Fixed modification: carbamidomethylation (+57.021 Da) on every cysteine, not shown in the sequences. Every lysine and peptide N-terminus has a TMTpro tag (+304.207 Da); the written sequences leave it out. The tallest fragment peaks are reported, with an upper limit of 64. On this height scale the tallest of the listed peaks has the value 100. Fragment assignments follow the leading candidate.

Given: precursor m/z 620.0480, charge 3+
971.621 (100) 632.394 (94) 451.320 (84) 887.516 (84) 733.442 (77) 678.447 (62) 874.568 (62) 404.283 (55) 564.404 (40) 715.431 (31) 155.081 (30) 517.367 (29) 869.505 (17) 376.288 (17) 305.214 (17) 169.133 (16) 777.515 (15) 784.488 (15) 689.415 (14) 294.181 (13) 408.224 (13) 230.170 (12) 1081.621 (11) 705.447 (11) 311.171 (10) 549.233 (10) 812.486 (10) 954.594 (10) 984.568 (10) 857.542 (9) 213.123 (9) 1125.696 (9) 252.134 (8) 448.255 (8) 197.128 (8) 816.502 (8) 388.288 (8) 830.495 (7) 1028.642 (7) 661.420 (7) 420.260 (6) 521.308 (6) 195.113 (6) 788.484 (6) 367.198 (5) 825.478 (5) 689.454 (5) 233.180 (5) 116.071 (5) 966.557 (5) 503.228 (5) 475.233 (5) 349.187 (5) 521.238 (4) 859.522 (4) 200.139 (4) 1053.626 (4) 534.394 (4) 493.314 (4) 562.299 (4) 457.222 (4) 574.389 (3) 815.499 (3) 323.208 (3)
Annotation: 155.08 = internal PG | 169.13 = internal PV-CO | 195.11 = internal PP | 197.13 = internal PV | 252.13 = internal PGP | 294.18 = internal PPV | 305.21 = tag ion | 311.17 = internal PVN | 349.19 = internal PGPP | 376.29 = a1 | 404.28 = b1 | 408.22 = internal PPVN | 448.26 = internal PGPPV | 451.32 = y1 | 517.37 = b2 | 521.31 = internal PPVNL | 562.30 = internal PGPPVN | 564.40 = y2 | 632.39 = b3 | 661.42 = y3-NH3 | 678.45 = y3 | 705.45 = a4 | 715.43 = b4-H2O | 733.44 = b4 | 777.52 = y4 | 812.49 = b5-H2O | 830.50 = b5 | 857.54 = y5-NH3 | 859.52 = a6 | 869.51 = b6-H2O | 874.57 = y5 | 887.52 = b6 | 954.59 = y6-NH3 | 966.56 = b7-H2O | 971.62 = y6 | 984.57 = b7 | 1028.64 = y7 | 1053.63 = a8 | 1081.62 = b8 | 1125.70 = y8
Best match: VLDTPGPPVNLK (confidence 0.99)
Elemental formula: C73[13C]14H146N16[15N]4O23
Precursor mass error: +0.0 ppm
Matched intensity: 87%
Bond coverage: 11 of 11
Residues whose order the peaks leave open: none

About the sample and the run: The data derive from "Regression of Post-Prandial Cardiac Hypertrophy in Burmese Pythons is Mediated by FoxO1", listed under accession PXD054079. Sample source (organism): Python bivittatus. Recorded for this sample: material: heart ventricle tissue; mixed: pooled feeding timepoints (TMT multiplex). Digestion: trypsin. Acquisition instrument: Q Exactive HF-X. Charge deconvolution was applied to those fragments whose charge was readable.